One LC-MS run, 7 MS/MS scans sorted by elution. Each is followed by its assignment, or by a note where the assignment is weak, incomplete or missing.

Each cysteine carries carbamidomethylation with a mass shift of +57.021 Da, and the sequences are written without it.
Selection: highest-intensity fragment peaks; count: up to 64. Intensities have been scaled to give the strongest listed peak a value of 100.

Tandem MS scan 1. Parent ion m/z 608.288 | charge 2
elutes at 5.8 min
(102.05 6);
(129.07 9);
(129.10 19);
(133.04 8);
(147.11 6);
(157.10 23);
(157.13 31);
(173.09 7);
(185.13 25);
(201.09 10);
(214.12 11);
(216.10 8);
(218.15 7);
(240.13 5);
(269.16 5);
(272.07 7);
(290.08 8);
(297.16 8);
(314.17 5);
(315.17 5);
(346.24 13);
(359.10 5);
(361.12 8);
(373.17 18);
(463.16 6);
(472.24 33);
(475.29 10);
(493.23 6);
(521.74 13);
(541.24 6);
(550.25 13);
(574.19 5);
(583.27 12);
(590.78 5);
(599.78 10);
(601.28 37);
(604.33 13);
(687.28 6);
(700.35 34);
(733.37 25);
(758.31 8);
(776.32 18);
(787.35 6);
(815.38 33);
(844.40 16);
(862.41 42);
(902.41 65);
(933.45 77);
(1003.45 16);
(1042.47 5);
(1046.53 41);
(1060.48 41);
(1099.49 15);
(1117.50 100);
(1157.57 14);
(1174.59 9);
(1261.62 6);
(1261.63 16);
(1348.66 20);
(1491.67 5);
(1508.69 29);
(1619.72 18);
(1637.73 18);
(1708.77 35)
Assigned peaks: no ion series assigned
First choice: unassigned

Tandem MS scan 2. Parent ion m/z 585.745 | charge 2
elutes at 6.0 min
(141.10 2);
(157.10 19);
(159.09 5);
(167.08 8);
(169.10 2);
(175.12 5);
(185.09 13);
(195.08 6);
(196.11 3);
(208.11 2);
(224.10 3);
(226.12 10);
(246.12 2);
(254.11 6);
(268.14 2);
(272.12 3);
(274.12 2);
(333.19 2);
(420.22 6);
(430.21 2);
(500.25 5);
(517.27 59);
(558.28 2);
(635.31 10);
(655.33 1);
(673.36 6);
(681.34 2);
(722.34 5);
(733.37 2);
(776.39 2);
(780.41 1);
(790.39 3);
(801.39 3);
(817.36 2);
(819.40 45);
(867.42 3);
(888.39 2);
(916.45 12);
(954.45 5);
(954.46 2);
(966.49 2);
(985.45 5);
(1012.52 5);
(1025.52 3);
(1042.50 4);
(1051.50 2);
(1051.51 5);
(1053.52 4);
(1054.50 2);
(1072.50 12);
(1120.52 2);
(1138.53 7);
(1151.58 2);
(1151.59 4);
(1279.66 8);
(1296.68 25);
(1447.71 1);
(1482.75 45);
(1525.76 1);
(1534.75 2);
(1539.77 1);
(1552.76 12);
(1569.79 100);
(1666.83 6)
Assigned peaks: no ion series assigned
First choice: no reliable match

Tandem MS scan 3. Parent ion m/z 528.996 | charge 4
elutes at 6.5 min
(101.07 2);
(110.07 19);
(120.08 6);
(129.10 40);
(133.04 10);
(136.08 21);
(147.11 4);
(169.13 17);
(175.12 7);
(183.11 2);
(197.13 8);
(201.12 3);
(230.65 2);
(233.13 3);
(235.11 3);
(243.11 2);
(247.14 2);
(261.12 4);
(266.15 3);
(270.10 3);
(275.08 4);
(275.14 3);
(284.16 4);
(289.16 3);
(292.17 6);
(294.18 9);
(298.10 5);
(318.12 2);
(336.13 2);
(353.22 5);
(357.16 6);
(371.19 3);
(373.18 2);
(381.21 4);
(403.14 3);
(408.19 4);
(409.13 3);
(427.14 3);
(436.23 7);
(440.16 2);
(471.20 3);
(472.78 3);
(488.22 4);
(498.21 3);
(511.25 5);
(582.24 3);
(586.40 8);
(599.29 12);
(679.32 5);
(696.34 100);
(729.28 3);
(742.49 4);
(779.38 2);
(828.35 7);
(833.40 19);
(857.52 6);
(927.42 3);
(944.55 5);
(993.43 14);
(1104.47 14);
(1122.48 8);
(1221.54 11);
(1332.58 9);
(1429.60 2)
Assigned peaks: no ion series assigned
First choice: not identified

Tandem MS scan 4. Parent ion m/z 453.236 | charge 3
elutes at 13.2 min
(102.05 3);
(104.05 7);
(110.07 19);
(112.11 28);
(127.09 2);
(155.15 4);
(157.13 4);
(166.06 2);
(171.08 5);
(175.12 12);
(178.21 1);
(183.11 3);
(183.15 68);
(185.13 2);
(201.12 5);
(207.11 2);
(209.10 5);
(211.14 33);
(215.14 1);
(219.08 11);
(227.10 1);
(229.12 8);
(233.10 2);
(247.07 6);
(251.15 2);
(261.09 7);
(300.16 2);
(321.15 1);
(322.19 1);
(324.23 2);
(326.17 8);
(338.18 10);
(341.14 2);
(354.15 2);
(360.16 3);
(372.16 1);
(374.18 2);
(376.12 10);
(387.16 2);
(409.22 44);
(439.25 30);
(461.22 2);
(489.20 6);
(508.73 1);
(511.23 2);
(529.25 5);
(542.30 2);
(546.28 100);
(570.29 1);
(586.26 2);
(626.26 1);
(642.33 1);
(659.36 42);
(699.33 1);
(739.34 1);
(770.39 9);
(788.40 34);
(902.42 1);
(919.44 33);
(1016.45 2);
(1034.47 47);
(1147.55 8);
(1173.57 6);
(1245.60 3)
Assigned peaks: no ion series assigned
First choice: unknown

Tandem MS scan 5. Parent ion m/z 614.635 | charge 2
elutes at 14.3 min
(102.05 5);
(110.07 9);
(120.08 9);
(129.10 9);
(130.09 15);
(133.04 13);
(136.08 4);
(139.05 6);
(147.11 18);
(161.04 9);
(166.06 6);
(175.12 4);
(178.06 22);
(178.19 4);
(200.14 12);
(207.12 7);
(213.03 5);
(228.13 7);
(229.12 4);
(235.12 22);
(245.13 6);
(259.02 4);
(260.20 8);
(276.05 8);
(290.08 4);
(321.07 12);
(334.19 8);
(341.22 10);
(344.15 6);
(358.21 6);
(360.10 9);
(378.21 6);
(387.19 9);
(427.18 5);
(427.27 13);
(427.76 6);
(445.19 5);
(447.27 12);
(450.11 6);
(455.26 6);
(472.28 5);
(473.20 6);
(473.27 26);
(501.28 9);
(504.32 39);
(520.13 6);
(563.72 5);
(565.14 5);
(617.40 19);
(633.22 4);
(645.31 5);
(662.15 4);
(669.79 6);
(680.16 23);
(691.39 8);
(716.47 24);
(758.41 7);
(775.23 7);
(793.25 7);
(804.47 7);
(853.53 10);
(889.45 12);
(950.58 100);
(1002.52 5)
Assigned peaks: no ion series assigned
First choice: no reliable match

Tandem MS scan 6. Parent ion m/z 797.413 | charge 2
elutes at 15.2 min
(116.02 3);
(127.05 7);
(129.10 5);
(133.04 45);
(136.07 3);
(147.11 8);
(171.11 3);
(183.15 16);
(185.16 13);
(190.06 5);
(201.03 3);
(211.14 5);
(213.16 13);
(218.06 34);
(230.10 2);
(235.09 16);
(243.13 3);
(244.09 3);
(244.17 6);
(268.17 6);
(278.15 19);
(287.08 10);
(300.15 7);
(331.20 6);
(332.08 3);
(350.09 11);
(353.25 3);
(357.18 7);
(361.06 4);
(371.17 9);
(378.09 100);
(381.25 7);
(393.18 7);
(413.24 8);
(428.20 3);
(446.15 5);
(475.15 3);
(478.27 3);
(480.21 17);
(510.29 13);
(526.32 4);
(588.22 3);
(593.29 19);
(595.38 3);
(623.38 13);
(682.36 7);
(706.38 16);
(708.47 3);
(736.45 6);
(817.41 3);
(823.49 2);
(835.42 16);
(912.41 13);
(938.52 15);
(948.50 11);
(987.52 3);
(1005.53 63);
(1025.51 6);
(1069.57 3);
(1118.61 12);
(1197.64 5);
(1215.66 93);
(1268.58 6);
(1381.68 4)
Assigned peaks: no ion series assigned
First choice: unknown

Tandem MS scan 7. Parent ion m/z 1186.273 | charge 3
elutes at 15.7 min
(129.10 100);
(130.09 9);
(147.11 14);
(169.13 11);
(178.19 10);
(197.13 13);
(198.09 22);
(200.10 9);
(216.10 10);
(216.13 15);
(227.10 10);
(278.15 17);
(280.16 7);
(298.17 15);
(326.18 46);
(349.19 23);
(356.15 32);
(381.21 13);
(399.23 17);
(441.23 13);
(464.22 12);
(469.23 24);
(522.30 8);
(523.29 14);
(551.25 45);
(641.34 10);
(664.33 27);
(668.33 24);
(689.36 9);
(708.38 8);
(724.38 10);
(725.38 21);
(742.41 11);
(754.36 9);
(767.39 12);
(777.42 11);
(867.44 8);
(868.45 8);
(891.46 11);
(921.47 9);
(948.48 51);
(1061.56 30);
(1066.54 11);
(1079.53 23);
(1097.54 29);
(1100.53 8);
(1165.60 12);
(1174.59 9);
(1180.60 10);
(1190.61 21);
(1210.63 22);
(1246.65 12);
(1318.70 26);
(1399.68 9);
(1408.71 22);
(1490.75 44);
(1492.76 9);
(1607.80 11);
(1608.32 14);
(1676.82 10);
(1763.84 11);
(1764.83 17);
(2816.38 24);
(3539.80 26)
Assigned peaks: no ion series assigned
First choice: unassigned

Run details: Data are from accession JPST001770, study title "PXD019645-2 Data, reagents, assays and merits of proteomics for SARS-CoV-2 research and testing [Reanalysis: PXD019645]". The study provides deep-scale proteomes of cell lines used in SARS-CoV-2 research (Calu-3, Caco-2, ACE2-transfected A549 and Vero E6) and follows proteome changes in Vero E6 cells on viral infection. It also builds spectral libraries for DIA and PRM assays of SARS-CoV-2 proteins. The peptides come from proteins digested with trypsin. These spectra were measured on Orbitrap Fusion Lumos.